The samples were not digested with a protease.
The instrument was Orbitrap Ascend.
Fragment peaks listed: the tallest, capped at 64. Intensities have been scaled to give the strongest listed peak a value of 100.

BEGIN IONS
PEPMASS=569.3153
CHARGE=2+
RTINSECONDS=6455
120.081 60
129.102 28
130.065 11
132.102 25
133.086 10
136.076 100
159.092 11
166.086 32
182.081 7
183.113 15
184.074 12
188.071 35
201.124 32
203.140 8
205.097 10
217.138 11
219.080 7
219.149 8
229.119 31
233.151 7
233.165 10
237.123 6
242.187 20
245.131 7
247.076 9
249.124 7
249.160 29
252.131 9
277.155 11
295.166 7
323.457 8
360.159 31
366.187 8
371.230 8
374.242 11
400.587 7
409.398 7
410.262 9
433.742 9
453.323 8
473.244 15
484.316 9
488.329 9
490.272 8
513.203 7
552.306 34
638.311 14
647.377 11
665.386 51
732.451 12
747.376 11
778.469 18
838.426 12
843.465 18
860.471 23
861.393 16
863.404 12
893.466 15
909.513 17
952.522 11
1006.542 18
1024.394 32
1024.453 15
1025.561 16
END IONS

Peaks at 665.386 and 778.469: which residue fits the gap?
The separation is 113.083, consistent with leucine or isoleucine (L/I) at residue mass 113.084.

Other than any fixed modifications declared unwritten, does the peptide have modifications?
None to report.

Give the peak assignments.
{"132.102": "y1 +L", "295.166": "y2 +Y", "552.306": "y4 +KE", "665.386": "y5 +L", "778.469": "y6 +L", "909.513": "y7 +M", "229.119": "b2 +ID", "360.159": "b3 +M", "473.244": "b4 +L", "843.465": "b7 +LKE", "277.155": "y2-H2O", "647.377": "y5-H2O", "201.124": "a2", "371.230": "int. LKE", "484.316": "int. LLKE", "136.076": "Imm-Y"}

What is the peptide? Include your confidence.
1. IDMLLKEYL | 99%

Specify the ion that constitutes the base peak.
m/z 136.076 is identified as Imm-Y, representing the immonium ion of tyrosine.

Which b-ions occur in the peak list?
b2, b3, b4 and b7.

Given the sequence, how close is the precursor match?
Computed m/z 569.3148, giving +0.8 ppm error.

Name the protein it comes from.
Programmed cell death protein 4 (PDCD4, Q53EL6), residues 331 to 339.